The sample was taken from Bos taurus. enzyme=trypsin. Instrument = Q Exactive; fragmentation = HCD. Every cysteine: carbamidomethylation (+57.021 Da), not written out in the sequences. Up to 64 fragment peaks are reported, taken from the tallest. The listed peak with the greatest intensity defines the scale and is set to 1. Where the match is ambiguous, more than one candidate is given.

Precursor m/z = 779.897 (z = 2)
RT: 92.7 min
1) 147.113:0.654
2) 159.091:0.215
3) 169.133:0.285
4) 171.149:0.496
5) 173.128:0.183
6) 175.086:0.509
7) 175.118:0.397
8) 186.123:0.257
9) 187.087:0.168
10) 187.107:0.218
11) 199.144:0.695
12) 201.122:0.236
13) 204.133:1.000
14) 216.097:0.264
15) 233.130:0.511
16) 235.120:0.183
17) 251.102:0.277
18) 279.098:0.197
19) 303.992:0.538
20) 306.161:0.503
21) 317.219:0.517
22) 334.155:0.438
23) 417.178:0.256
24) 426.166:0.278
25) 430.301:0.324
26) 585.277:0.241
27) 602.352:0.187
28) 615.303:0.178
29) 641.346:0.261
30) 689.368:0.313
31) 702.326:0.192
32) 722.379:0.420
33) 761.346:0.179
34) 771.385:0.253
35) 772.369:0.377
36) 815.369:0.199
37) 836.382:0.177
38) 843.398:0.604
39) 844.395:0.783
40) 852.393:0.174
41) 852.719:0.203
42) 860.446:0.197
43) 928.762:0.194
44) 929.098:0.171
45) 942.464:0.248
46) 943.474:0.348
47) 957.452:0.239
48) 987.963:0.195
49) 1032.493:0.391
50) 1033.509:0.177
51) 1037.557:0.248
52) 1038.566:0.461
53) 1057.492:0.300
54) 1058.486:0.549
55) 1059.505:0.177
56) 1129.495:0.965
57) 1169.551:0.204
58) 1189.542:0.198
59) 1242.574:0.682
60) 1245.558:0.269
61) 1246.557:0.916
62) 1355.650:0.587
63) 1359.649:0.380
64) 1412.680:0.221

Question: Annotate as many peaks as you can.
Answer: y1 147.113, y2 204.133, y3 317.219, y4 430.301, y6 602.352, y12++ 722.379, b2 279.098, b3 426.166, b7 957.452, b9 1129.495, b10 1242.574, b11 1355.650, b12 1412.680, y2-H2O 186.123, y2-NH3 187.107, a2 251.102, precursor-NH3++ 771.385

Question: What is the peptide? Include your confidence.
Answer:
#1 DYFLFRDGDILGK, high
Probable second peptide in the scan: VVIGMDVAASEFYR [z=2] - y1 175.118, b2 199.144, y7 843.398, y8 942.464, y9 1057.492, y11 1245.558